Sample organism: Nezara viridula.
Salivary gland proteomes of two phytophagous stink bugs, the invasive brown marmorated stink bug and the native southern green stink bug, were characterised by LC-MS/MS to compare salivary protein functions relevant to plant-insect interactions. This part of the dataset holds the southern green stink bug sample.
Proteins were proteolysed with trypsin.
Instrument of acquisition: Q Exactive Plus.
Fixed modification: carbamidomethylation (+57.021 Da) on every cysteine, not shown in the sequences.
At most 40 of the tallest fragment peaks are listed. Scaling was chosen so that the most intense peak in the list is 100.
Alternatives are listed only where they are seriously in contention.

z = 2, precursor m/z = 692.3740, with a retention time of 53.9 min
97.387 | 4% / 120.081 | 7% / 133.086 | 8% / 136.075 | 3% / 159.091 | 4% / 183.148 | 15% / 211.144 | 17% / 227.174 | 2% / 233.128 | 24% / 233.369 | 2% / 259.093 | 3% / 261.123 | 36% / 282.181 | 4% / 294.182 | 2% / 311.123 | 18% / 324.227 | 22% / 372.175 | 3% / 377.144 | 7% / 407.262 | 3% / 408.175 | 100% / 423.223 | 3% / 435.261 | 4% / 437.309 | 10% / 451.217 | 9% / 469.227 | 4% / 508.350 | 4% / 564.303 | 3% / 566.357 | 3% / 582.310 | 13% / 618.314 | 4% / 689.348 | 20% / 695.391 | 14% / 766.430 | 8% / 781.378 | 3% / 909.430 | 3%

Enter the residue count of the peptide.
12 residues long.

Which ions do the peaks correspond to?
136.075 immonium Y; 183.148 internal-PI-CO; 211.144 internal-PI; 227.174 internal-IL; 233.128 internal-PY-CO; 259.093 b2; 261.123 internal-PY; 282.181 internal-LAP; 311.123 y2; 324.227 internal-PIL; 408.175 y3; 437.309 internal-PILL; 451.217 b4-H2O; 469.227 b4; 508.350 internal-PILLA; 564.303 b5-H2O; 582.310 b5; 618.314 y5; 689.348 y6; 695.391 b6; 766.430 b7

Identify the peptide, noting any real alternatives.
EEPILLAPIPYE
Conf.: confident